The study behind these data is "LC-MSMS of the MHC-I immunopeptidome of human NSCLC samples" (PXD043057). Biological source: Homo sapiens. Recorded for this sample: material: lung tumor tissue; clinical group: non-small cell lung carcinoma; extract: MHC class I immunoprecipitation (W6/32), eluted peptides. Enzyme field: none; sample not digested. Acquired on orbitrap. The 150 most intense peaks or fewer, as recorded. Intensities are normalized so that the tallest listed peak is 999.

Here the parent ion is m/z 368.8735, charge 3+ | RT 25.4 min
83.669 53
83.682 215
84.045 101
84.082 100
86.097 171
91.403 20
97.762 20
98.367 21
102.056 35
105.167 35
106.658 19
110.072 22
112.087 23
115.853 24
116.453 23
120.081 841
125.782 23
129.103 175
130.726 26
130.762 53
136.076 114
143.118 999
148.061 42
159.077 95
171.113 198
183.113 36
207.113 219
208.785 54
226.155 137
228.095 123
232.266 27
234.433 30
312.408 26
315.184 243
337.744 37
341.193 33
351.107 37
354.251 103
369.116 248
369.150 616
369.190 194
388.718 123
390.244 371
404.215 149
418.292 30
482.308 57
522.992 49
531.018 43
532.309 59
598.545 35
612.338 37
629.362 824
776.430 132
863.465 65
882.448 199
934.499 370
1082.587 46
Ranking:
1. AVASFPKKQE: 99%
Molecular formula: C50H81N13O15 | Calculated mass: 1103.5975 Da | Error: +1.0 ppm | Cleavages seen: 7 of 9 | From protein: Cytochrome c oxidase subunit 7A2, mitochondrial (COX7A2, P14406) | Location: 74-83 | Species: Homo sapiens | Stretches of unproven order: A1-V2, K8-Q9
Fragment assignments:
84.045 → imm E-H2O
84.082 → imm K-NH3
102.056 → imm E
120.081 → imm F
143.118 → a2
148.061 → y1
159.077 → internal AS
171.113 → b2
226.155 → internal PK
315.184 → y5^2
354.251 → internal PKK
388.718 → y6^2
404.215 → y3
482.308 → internal PKKQ
532.309 → y4
612.338 → y5-NH3
629.362 → y5
776.430 → y6
863.465 → y7
934.499 → y8